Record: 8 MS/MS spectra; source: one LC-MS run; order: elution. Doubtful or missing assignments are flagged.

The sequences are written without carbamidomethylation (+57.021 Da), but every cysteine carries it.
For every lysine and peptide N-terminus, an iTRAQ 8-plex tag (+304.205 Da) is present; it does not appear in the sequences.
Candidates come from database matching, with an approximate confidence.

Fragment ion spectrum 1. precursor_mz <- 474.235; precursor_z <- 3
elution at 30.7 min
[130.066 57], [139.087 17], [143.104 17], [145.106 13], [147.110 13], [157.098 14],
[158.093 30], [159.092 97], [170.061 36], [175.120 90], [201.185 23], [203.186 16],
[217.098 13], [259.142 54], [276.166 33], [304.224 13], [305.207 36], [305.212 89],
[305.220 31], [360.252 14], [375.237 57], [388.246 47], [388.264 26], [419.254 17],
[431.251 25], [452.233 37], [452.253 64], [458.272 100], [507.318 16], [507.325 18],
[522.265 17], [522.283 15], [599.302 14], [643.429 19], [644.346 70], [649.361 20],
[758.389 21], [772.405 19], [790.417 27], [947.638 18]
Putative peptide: M[Oxidation]FNWM[Oxidation]VTR (prob. 0.99)
Labelled peaks:
y(1)+ +R 175.120
y(2)+ +T 276.166
y(3)+ +V 375.237
y(4)+ +M[Oxidation] 522.265
b(1)+ +M[Oxidation] 452.253
y(1)-NH3+ 158.093
y(2)-NH3+ 259.142
y(4)-CH4SO+ 458.272
b(3)-CH4SO+ 649.361
W immonium 159.092
tag ion 305.212

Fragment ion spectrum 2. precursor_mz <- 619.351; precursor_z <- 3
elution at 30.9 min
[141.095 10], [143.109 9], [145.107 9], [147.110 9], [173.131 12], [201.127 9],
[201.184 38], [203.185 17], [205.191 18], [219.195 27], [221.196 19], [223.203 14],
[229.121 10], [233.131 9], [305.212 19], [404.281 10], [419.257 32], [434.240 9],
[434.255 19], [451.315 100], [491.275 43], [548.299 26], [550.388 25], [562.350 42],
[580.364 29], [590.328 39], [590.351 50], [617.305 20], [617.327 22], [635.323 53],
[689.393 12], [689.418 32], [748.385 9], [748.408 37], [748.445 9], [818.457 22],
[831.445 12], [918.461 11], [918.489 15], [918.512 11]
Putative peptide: NESLTSLNLEK (prob. 0.99)
Labelled peaks:
y(1)+ +K 451.315
y(2)+ +E 580.364
b(1)+ +N 419.257
b(2)+ +E 548.299
b(3)+ +S 635.323
b(4)+ +L 748.408
y(2)-H2O+ 562.350
b(3)-H2O+ 617.327
b(5)-H2O+ 831.445
b(6)-H2O+ 918.489
tag ion 305.212

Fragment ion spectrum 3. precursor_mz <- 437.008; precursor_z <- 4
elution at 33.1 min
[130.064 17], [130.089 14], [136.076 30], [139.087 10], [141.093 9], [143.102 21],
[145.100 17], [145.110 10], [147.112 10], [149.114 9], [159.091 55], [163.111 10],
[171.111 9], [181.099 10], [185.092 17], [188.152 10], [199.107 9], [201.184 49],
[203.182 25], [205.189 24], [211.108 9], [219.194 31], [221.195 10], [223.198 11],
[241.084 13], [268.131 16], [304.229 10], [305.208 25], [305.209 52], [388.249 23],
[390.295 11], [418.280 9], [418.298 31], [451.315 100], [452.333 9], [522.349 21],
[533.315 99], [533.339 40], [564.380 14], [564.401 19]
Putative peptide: LDPTTTTFLK (prob. 0.90)
Labelled peaks:
y(1)+ +K 451.315
y(2)+ +L 564.401
b(1)+ +L 418.298
b(2)+ +D 533.315
a(1)+ 390.295

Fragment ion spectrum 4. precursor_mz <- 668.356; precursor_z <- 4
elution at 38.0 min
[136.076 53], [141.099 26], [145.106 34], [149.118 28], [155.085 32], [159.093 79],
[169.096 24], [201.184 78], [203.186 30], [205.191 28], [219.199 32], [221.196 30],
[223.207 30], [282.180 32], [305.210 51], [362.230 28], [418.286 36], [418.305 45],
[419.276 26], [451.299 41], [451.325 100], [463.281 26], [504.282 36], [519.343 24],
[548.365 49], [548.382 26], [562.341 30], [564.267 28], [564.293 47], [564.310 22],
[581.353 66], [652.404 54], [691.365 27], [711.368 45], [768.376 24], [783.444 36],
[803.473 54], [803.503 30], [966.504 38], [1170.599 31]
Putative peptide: IYAMNSEGMGEPALVPGTPK (prob. 0.90)
Labelled peaks:
y(1)+ +K 451.325
y(2)+ +P 548.365
y(5)+ +PGT 803.503
b(1)+ +I 418.305
b(2)+ +Y 581.353
b(3)+ +A 652.404
b(4)+ +M 783.444
b(8)+ 1170.599
b(6)-H2O+ 966.504
Y immonium 136.076

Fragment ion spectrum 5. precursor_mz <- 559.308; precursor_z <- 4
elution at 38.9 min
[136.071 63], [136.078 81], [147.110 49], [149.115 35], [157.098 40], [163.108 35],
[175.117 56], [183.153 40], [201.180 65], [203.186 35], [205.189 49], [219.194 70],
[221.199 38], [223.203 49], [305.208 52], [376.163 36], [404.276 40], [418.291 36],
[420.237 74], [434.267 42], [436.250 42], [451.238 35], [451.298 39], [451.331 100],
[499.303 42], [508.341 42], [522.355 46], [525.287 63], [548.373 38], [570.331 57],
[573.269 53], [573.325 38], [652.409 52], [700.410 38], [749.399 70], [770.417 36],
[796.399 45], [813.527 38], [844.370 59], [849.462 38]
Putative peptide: VTFTPEETTSTERK (prob. 0.45)
Labelled peaks:
b(1)+ +V 404.276
b(3)+ +TF 652.409

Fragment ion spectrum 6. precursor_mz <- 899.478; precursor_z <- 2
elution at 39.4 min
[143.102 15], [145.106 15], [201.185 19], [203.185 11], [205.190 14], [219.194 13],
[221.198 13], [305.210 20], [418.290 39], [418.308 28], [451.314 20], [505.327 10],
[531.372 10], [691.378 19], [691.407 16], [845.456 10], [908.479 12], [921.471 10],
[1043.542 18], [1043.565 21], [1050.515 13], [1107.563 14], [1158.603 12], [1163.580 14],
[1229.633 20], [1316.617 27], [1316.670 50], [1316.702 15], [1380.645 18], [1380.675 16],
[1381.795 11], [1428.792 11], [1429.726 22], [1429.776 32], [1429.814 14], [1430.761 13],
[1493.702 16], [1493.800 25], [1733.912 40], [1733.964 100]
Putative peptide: ISADAMM[Oxidation]QALLGTR (prob. 0.30); or ISADAM[Oxidation]MQALLGTR (prob. 0.30)
Localization is not certain.
Labelled peaks (top candidate):
y(10)+ 1107.563
y(13)+ +SAD 1380.675
b(1)+ +I 418.290
b(2)+ +S 505.327
y(10)-CH4SO+ 1043.565
y(12)-CH4SO+ 1229.633
y(13)-CH4SO+ 1316.670
tag ion 305.210

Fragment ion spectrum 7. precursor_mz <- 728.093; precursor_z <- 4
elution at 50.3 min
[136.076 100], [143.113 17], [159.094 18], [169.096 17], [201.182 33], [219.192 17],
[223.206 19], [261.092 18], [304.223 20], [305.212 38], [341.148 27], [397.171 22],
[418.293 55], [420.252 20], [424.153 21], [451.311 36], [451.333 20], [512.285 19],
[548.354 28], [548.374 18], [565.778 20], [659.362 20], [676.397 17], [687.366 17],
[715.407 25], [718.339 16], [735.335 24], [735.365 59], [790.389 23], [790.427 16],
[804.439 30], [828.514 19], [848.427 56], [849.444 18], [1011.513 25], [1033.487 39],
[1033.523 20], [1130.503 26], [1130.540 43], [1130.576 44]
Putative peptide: DNSNLYMVM[Oxidation]EYVPGGEMFSHLR (prob. 0.50); or DNSNLYM[Oxidation]VMEYVPGGEMFSHLR (prob. 0.40)
Localization is not certain.
Labelled peaks (top candidate):
y(4)+ 512.285
y(5)+ +F 659.362
y(6)+ +M 790.389
y(9)+ +GGE 1033.487
y(10)+ +P 1130.540
y(10)++ 565.778
b(4)+ 735.365
b(5)+ +L 848.427
b(6)+ +Y 1011.513
b(4)-NH3+ 718.339
internal PGGE 341.148
Y immonium 136.076
tag ion 305.212

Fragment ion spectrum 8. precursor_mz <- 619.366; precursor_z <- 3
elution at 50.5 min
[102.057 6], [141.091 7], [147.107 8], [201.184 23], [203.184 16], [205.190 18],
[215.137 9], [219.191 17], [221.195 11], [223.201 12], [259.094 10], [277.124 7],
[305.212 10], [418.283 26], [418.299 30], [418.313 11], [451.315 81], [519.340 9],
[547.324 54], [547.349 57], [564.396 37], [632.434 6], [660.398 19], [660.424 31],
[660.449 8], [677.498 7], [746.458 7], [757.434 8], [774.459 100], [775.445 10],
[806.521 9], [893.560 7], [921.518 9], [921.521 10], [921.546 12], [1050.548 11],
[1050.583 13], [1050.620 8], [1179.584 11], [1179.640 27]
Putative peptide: LEINFEELLK (prob. 0.99)
Labelled peaks:
y(1)+ +K 451.315
y(2)+ +L 564.396
y(3)+ +L 677.498
y(4)+ +E 806.521
b(1)+ +L 418.299
b(2)+ +E 547.349
b(3)+ +I 660.424
b(4)+ +N 774.459
b(5)+ +F 921.546
b(6)+ +E 1050.583
b(7)+ +E 1179.640
y(3)-NH3+ 660.449
b(4)-NH3+ 757.434
a(2)+ 519.340
a(3)+ 632.434
internal EE 259.094
E immonium 102.057
tag ion 305.212

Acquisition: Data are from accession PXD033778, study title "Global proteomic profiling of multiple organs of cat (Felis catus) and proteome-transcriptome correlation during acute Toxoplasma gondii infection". The specimen is from Felis catus. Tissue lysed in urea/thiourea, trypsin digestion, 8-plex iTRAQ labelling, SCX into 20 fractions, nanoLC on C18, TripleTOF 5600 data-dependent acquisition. Sample conditions: time: 7 days post-infection. Digestion protease: trypsin. Tandem mass spectra were obtained on TripleTOF 5600.